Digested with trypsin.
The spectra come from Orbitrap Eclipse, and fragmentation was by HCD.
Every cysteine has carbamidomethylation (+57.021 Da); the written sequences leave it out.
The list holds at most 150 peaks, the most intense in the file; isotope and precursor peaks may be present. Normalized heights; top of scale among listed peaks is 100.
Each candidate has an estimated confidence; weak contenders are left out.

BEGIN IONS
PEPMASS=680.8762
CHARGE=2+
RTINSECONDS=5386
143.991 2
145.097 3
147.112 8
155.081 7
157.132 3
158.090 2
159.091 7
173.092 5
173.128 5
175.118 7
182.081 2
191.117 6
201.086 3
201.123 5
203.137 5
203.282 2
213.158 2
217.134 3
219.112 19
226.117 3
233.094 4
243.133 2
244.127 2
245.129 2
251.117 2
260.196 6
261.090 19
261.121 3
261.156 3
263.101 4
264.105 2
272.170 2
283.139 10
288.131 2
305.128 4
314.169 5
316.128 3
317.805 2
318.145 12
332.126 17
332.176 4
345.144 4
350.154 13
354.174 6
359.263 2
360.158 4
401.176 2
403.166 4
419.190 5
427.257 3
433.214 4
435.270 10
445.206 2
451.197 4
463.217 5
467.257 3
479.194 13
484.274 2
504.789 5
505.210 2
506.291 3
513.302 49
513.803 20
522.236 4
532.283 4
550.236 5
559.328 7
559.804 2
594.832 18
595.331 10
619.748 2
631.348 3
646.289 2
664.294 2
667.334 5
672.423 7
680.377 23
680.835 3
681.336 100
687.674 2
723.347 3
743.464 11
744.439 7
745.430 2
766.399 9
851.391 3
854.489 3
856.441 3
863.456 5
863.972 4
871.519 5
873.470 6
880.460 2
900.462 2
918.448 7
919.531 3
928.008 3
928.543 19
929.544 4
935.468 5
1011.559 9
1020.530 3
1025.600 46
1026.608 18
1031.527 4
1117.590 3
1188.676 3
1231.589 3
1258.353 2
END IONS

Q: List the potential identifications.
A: ATYPGQAIAEVLK, almost certain, 99%

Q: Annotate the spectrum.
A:
- 513.30: y(10)(2+)
- 1025.60: y(10)
- 513.80: y(10)(2+) M+1
- 928.54: y(9)
- 594.83: y(11)(2+)
- 1026.61: y(10) M+1
- 318.15: b(3)-H2O
- 743.46: y(7)
- 283.14: PGQ internal
- 595.33: y(11)(2+) M+1
- 147.11: y(1)
- 155.08: b(2)-H2O
- 672.42: y(6)
- 354.17: PGQA internal
- 260.20: y(2)
- 173.09: b(2)
- 504.79: y(10)-NH3(2+)
- 314.17: IAE internal
- 871.52: y(8)
- 419.19: TYPG internal
- 433.21: b(4)
- 929.54: y(9) M+1
- 1188.68: y(11)
- 467.26: PGQAI internal
- 427.26: y(8)-H2O(2+)
- 854.49: y(8)-NH3
- 145.10: a(2)
- 359.26: y(3)

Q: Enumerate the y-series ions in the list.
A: y1, y2, y3, y6, y7, y8, y9, y10 and y11.

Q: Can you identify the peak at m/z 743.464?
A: It is y(7) at m/z 743.464: the last 7 residues (AIAEVLK), charge 1+.

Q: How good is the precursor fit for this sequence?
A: Error -1.4 ppm vs. calculated m/z 680.8772.